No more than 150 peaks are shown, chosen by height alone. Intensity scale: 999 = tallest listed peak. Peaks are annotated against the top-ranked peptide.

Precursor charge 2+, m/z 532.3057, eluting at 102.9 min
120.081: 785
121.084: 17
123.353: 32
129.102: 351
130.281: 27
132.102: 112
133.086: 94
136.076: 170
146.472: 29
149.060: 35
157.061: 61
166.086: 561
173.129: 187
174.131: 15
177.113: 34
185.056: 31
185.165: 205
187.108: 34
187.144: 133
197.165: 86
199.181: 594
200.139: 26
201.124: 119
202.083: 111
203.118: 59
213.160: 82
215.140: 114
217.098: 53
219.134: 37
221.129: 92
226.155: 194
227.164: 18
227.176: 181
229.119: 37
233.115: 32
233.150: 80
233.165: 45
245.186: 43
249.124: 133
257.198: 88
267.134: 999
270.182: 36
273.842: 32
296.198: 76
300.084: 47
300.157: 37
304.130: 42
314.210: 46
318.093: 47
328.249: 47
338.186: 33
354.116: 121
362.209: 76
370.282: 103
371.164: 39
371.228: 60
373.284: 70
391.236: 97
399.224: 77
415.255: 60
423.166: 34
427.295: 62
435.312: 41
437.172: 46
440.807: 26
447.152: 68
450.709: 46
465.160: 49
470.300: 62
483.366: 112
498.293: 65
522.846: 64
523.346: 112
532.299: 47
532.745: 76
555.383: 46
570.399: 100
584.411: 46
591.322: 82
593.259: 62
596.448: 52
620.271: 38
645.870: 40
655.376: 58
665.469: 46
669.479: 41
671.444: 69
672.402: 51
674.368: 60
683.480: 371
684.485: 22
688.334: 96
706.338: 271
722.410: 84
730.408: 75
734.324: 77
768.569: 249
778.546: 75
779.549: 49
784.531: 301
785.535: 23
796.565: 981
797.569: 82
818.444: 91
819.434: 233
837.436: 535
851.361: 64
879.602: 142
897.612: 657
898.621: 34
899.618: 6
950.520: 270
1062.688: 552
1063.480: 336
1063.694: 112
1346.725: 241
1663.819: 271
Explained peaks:
m/z 132.102: y1
m/z 245.186: y2
m/z 373.284: y3
m/z 722.410: y6
m/z 837.436: y7
m/z 950.520: y8
m/z 227.176: b2
m/z 199.181: a2
m/z 314.210: a3
m/z 300.084: DDS-H2O internal
m/z 318.093: DDS internal
m/z 465.160: DDSF internal
m/z 120.081: Imm-F
m/z 121.084: Imm-F M+1
Peptide call: ILDDSFKLL (prob. 0.99)
Calculated mass: 1062.5961 Da
Precursor mass error: +0.7 ppm
Share of listed intensity explained: 19%
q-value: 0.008
Protein: Hephaestin (HEPH, Q9BQS7)
Residues: 1146-1154
Order taken from the database: D4-F6
Another precursor seems to contribute: KKLLSLLTF (2+), giving y1 166.086, b2 257.198, y2 267.134, b3 370.282, b4 483.366, b5 570.399, b6 683.480, b7 796.565, b8 897.612

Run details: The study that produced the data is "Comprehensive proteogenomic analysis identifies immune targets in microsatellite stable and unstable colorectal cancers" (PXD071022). The sample analysed here came from Homo sapiens. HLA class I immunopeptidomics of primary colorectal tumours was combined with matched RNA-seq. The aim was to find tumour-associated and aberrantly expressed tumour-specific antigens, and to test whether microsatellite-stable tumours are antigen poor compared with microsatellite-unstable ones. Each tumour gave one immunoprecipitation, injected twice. Sample conditions: material: primary tumor tissue (colon); clinical group: colorectal adenocarcinoma; extract: HLA class I peptides (W6/32 immunoprecipitation). Take into account that no protease digestion was applied to these peptides. Spectra were acquired on Orbitrap Ascend.